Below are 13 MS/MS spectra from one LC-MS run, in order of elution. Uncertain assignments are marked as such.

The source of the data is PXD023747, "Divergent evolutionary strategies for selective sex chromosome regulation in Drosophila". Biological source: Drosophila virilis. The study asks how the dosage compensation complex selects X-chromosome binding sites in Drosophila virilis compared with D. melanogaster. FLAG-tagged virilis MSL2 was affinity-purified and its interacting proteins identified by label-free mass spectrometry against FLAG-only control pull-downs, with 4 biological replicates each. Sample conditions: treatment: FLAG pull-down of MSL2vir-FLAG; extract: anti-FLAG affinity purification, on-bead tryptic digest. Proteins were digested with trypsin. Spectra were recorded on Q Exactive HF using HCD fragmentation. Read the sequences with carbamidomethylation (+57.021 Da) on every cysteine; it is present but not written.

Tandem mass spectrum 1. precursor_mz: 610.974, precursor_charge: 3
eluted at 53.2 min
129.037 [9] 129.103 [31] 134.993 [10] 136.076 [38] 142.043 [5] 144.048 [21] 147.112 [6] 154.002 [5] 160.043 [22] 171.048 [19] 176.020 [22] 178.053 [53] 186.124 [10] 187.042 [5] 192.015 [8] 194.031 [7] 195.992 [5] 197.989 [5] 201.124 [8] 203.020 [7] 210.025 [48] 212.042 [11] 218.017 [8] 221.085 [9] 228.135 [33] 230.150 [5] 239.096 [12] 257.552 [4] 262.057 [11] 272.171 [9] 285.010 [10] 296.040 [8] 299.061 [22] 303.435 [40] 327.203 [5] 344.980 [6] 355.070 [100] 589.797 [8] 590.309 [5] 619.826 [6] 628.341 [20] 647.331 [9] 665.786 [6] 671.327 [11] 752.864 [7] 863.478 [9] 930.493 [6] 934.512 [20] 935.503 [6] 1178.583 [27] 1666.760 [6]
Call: INVYYN[+0.9840]EASGGKYVPR
P(correct): 95%
Fragment annotation:
m/z 136.08: Imm-Y
m/z 186.12: y3²⁺
m/z 228.14: b2
m/z 272.17: y2
m/z 327.20: b3
m/z 589.80: y11²⁺
m/z 671.33: y12²⁺
m/z 752.86: y13²⁺
m/z 863.48: y8
m/z 934.51: y9
m/z 1178.58: y11

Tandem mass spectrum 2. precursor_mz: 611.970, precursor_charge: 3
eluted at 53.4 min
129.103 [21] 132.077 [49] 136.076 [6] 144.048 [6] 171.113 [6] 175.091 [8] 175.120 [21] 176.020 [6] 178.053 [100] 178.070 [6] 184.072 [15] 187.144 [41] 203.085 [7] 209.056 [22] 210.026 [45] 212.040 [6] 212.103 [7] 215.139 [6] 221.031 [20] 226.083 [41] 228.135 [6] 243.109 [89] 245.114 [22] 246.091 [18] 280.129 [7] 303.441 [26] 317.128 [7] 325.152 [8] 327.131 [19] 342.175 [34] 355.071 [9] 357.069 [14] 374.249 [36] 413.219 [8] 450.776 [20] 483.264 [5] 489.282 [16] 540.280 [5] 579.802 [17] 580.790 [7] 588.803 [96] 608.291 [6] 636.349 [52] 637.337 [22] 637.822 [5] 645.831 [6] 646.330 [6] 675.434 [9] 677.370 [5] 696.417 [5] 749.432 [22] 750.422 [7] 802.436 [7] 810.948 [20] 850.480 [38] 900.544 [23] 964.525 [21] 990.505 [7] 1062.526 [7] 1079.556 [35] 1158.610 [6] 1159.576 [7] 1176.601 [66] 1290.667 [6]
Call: NQVAMNPN[+0.9840]NTIFDAKR
P(correct): 80%
Other candidates: NQVAMNPNN[+0.9840]TIFDAKR, probability 20%
Fragment annotation, taking the likeliest candidate:
m/z 171.11: internal VA
m/z 175.09: internal AM-CO
m/z 175.12: y1
m/z 187.14: internal TI-CO
m/z 203.09: internal AM
m/z 212.10: internal NP
m/z 215.14: internal TI
m/z 226.08: b2-NH3
m/z 228.14: internal QV
m/z 243.11: b2
m/z 246.09: internal MN
m/z 317.13: internal AMN
m/z 325.15: b3-NH3
m/z 327.13: internal NPN[+0.9840]
m/z 342.18: b3
m/z 374.25: y3
m/z 413.22: b4
m/z 489.28: y4
m/z 540.28: y9²⁺
m/z 579.80: y10-H2O²⁺
m/z 588.80: y10²⁺
m/z 636.35: y5
m/z 645.83: y11²⁺
m/z 646.33: y11²⁺ 13C
m/z 749.43: y6
m/z 850.48: y7
m/z 964.53: y8
m/z 1062.53: y9-NH3
m/z 1079.56: y9
m/z 1158.61: y10-H2O
m/z 1159.58: y10-NH3
m/z 1176.60: y10
m/z 1290.67: y11

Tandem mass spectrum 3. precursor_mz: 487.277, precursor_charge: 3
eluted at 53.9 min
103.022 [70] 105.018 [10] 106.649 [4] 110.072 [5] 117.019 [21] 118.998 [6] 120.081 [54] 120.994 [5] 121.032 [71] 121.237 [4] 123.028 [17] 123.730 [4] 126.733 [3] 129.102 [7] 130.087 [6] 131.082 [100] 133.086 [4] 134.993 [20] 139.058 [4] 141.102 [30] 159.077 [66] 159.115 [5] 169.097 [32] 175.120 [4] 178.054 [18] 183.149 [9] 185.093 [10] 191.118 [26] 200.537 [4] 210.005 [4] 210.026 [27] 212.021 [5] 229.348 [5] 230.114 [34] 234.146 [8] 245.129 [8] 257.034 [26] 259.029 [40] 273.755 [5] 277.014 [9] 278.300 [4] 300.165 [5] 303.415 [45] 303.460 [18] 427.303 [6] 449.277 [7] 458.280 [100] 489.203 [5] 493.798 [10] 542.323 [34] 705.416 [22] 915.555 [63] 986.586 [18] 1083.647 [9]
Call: SAAFPAPIEKTISK
P(correct): 99%
Fragment annotation:
m/z 120.08: Imm-F
m/z 129.10: y1-H2O
m/z 130.09: y1-NH3
m/z 131.08: a2
m/z 141.10: internal PA-CO
m/z 159.08: b2
m/z 169.10: internal PA
m/z 230.11: b3
m/z 234.15: y2
m/z 245.13: internal FP
m/z 449.28: y8-H2O²⁺
m/z 458.28: y8²⁺
m/z 493.80: y9²⁺
m/z 542.32: y10²⁺
m/z 705.42: y6
m/z 915.56: y8
m/z 986.59: y9
m/z 1083.65: y10

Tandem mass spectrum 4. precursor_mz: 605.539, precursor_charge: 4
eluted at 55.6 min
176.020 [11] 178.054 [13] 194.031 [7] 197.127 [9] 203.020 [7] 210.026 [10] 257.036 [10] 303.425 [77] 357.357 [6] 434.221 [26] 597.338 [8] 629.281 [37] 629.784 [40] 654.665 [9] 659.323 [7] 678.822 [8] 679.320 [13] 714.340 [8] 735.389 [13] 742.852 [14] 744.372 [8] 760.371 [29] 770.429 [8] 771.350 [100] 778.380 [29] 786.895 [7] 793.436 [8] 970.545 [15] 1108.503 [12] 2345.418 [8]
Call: EYRDLTVGGAVTQCYRDMGAR picked at isotope +1
P(correct): 90%
Fragment annotation:
m/z 434.22: y4
m/z 629.28: y10²⁺
m/z 629.78: y10²⁺ 13C
m/z 659.32: b5-H2O
m/z 678.82: y11²⁺
m/z 679.32: y11²⁺ 13C
m/z 714.34: y12²⁺
m/z 742.85: y13²⁺
m/z 760.37: b6-H2O
m/z 771.35: y14²⁺
m/z 778.38: b6

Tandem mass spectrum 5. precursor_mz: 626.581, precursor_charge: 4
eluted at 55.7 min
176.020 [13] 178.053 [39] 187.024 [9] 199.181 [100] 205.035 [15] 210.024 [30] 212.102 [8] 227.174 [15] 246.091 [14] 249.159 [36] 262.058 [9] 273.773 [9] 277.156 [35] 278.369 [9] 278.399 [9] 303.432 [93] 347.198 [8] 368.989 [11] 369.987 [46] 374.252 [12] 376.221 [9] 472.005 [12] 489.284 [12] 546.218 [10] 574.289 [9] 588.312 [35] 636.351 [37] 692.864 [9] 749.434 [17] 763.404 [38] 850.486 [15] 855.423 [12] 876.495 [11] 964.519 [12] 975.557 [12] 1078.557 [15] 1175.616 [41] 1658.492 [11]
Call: LIGDAAKNQVAMNPNNTIFDAKR picked at isotope +2
P(correct): 85%
Other candidates: anything else, probability 15%
Fragment annotation:
m/z 199.18: a2
m/z 227.17: b2
m/z 374.25: y3
m/z 489.28: y4
m/z 588.31: y10²⁺
m/z 636.35: y5
m/z 749.43: y6
m/z 850.49: y7
m/z 964.52: y8
m/z 1078.56: y9
m/z 1175.62: y10

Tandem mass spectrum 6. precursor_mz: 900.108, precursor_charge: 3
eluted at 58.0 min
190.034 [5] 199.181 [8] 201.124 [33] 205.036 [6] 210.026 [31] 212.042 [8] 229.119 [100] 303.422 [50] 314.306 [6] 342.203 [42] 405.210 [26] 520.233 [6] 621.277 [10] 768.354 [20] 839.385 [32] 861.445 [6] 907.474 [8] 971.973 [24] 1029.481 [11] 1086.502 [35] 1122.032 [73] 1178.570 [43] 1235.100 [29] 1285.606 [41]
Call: VEIIANDQGNRTTPSYVAFTESER picked at isotope +1
P(correct): 90%
Fragment annotation:
m/z 201.12: a2
m/z 229.12: b2
m/z 342.20: b3
m/z 520.23: y4
m/z 621.28: y5
m/z 768.35: y6
m/z 839.39: y7
m/z 971.97: y17²⁺
m/z 1029.48: y18²⁺
m/z 1086.50: y19²⁺
m/z 1122.03: y20²⁺
m/z 1178.57: y21²⁺
m/z 1235.10: y22²⁺
m/z 1285.61: y11

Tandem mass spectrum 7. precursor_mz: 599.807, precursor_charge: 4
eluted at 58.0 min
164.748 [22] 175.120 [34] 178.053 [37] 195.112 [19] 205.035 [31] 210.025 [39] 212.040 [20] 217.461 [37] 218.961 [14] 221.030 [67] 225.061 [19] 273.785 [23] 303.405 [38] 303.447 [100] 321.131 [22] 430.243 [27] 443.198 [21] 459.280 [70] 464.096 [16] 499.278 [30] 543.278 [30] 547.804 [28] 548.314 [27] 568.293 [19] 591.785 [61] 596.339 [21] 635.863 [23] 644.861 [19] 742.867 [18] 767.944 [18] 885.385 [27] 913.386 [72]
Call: MYSRDPYPPPPPPPPFLRDR picked at isotope +1
P(correct): 90%
Fragment annotation:
m/z 175.12: y1
m/z 430.24: y11³⁺
m/z 499.28: y8²⁺
m/z 547.80: y9²⁺
m/z 596.34: y10²⁺
m/z 635.86: y11-H2O²⁺
m/z 644.86: y11²⁺
m/z 885.39: a7
m/z 913.39: b7

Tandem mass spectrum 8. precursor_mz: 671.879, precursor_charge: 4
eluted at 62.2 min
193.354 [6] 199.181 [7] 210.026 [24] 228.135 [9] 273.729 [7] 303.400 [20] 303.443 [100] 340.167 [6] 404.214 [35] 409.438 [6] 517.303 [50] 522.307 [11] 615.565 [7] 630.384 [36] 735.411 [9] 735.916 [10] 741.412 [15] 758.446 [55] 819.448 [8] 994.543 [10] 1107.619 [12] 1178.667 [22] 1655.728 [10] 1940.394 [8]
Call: LISHAGSLTNLAKYPASTVQILGAEK picked at isotope +2
P(correct): 90%
Fragment annotation:
m/z 199.18: a2
m/z 228.14: internal NL
m/z 404.21: y4
m/z 517.30: y5
m/z 522.31: b5
m/z 630.38: y6
m/z 735.41: b14²⁺
m/z 735.92: b14²⁺ 13C
m/z 741.41: y7-NH3
m/z 758.45: y7
m/z 819.45: b16²⁺
m/z 994.54: b10
m/z 1107.62: b11
m/z 1178.67: b12

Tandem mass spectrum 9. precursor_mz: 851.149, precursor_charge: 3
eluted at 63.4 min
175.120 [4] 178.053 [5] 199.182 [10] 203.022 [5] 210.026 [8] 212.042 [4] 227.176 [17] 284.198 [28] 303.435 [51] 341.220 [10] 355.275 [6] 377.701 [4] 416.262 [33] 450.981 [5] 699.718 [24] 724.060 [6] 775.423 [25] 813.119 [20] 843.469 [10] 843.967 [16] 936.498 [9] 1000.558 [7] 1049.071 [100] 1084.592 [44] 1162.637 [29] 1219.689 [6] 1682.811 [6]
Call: ILGVAPKADLEETGRVLSIGDGIAR picked at isotope +1
P(correct): 90%
Fragment annotation:
m/z 175.12: y1
m/z 199.18: a2
m/z 227.18: b2
m/z 284.20: b3
m/z 341.22: internal LGVA
m/z 416.26: y4
m/z 775.42: y23³⁺
m/z 813.12: y24³⁺
m/z 843.47: y16²⁺
m/z 843.97: y16²⁺ 13C
m/z 936.50: y18²⁺
m/z 1000.56: y19²⁺
m/z 1049.07: y20²⁺
m/z 1084.59: y21²⁺
m/z 1162.64: y23²⁺

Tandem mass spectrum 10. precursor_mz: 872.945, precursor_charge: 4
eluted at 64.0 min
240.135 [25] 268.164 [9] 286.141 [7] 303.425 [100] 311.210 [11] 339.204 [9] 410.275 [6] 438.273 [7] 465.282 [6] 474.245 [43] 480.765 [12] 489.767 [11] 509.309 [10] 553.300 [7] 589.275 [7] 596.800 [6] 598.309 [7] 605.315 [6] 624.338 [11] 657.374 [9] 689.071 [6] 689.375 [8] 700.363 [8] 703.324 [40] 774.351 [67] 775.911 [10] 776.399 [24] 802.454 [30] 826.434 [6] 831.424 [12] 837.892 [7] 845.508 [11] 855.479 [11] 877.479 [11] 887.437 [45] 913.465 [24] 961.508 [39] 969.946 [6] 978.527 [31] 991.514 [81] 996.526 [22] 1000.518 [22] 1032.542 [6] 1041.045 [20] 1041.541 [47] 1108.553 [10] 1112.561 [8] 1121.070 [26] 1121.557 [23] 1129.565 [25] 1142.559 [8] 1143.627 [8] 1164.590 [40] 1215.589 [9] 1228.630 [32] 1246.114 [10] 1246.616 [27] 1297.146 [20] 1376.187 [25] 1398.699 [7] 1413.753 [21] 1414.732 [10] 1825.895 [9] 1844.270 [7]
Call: APAVGIDLGTTYSCVGVFQHGKVEIIANDQGNR picked at isotope +2
P(correct): 99%
Fragment annotation:
m/z 240.14: b3
m/z 268.16: internal PAV
m/z 286.14: internal GID
m/z 311.21: a4
m/z 339.20: b4
m/z 438.27: internal PAVGI
m/z 474.25: y4
m/z 509.31: b6
m/z 553.30: internal PAVGID
m/z 589.28: y5
m/z 624.34: b7
m/z 703.32: y6
m/z 774.35: y7
m/z 775.91: y14²⁺
m/z 831.42: y15-NH3²⁺
m/z 877.48: b10-H2O
m/z 887.44: y8
m/z 913.47: y16²⁺
m/z 978.53: b11-H2O
m/z 991.51: y18²⁺
m/z 996.53: b11
m/z 1000.52: y9
m/z 1032.54: y19-NH3²⁺
m/z 1041.05: y19²⁺
m/z 1041.54: y19²⁺ 13C
m/z 1112.56: y20-NH3²⁺
m/z 1121.07: y20²⁺
m/z 1121.56: b22-NH3²⁺
m/z 1129.57: y10
m/z 1164.59: y21²⁺
m/z 1228.63: y11
m/z 1246.11: y22²⁺
m/z 1246.62: b13
m/z 1413.75: y13

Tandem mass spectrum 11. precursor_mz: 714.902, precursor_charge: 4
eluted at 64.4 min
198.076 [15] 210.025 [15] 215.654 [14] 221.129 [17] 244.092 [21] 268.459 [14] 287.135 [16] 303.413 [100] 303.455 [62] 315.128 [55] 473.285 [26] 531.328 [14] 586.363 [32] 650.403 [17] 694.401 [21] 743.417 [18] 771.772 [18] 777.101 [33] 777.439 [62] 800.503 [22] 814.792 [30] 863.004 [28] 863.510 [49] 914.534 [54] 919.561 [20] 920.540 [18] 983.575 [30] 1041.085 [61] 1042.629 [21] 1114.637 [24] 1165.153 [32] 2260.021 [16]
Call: AGGEVLTFDQLALRSPTGKNTLLLQGR picked at isotope +1
P(correct): 99%
Fragment annotation:
m/z 244.09: internal DQ
m/z 287.14: a4
m/z 315.13: b4
m/z 473.29: y4
m/z 586.36: y5
m/z 694.40: y19³⁺
m/z 743.42: y20³⁺
m/z 777.10: y21³⁺
m/z 777.44: y21³⁺ 13C
m/z 800.50: y7
m/z 814.79: y22³⁺
m/z 863.00: y16²⁺
m/z 863.51: y16²⁺ 13C
m/z 914.53: y8
m/z 983.58: y18²⁺
m/z 1041.09: y19²⁺
m/z 1042.63: y9
m/z 1114.64: y20²⁺
m/z 1165.15: y21²⁺

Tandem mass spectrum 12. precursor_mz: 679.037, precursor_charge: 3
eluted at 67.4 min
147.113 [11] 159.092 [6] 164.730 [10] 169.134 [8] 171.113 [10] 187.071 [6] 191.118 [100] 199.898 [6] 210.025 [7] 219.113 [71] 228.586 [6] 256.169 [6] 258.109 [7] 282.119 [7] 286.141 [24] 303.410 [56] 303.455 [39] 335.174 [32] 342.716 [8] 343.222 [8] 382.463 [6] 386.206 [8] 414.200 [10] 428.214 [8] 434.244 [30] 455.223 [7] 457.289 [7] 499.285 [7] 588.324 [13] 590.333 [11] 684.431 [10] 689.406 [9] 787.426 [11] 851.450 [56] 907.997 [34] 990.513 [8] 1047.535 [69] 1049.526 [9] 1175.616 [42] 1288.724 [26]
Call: FALGAGEVIKGWDVGVVGMK picked at isotope +2
P(correct): 99%
Fragment annotation:
m/z 147.11: y1
m/z 159.09: Imm-W
m/z 171.11: internal LG
m/z 187.07: internal GE
m/z 191.12: a2
m/z 219.11: b2
m/z 258.11: internal AGE
m/z 286.14: internal GEV
m/z 335.17: y3
m/z 434.24: y4
m/z 588.32: y11²⁺
m/z 590.33: y6
m/z 689.41: y7
m/z 787.43: y15²⁺
m/z 851.45: y17²⁺
m/z 908.00: y18²⁺
m/z 990.51: y9
m/z 1047.54: y10
m/z 1175.62: y11
m/z 1288.72: y12

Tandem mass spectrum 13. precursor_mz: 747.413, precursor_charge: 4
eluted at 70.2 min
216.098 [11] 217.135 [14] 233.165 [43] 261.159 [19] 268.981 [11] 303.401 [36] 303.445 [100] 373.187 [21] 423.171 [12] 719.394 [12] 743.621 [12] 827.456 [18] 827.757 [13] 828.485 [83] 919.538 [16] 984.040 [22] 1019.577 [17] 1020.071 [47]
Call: FLSQPFQVAEVFTGHAGKLVPLEQTIK picked at isotope +2
P(correct): 60%
Other candidates: anything else, probability 40%
Fragment annotation:
m/z 233.17: a2
m/z 261.16: b2
m/z 373.19: internal QPF
m/z 828.49: y7
m/z 919.54: y17²⁺
m/z 984.04: y18²⁺
m/z 1019.58: y19²⁺
m/z 1020.07: y19²⁺ 13C